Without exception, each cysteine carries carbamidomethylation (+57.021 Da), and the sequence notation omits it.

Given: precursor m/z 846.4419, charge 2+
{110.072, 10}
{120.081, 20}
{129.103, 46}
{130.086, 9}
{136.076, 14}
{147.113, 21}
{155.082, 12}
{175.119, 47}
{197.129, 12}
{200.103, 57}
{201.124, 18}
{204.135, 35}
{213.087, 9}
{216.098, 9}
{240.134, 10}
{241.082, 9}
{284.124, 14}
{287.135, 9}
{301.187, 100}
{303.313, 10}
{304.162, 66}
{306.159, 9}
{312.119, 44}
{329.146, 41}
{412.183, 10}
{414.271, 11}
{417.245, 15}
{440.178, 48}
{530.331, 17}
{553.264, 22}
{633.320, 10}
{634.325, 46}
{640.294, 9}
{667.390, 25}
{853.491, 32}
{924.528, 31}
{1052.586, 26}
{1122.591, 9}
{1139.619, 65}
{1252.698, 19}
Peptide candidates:
#1 (pyro)-QEAQLSQASVHLLER (secure)
Modifications: cyclisation to pyroglutamate on the N-terminus
Chemical formula: C72H118N22O25
Bonds covered: 12 of 14
Measured neutral mass: 1690.869 Da
Fragment matches: y_1 = 175.119; y_2 = 304.162; y_3 = 417.245; y_4 = 530.331; y_5 = 667.390; y_7 = 853.491; y_8 = 924.528; y_9 = 1052.586; y_10 = 1139.619; y_11 = 1252.698; b_2 = 241.082; b_3 = 312.119; b_4 = 440.178; b_5 = 553.264; b_6 = 640.294; y_2-NH3 = 287.135; y_10-NH3 = 1122.591; a_2 = 213.087; a_3 = 284.124; a_4 = 412.183; internal AQ = 200.103; internal LS = 201.124; internal SQ = 216.098; internal EAQ = 329.146; H immonium = 110.072

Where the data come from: Organism: Mus musculus. Experimental condition: strain: C57BL/6J; material: isolated lung alveolar type 2 cells; genotype: Sftpc I73T knock-in (I73T/CreERT). Protease for the digest: trypsin. Instrument: Q Exactive HF (fragmentation by HCD).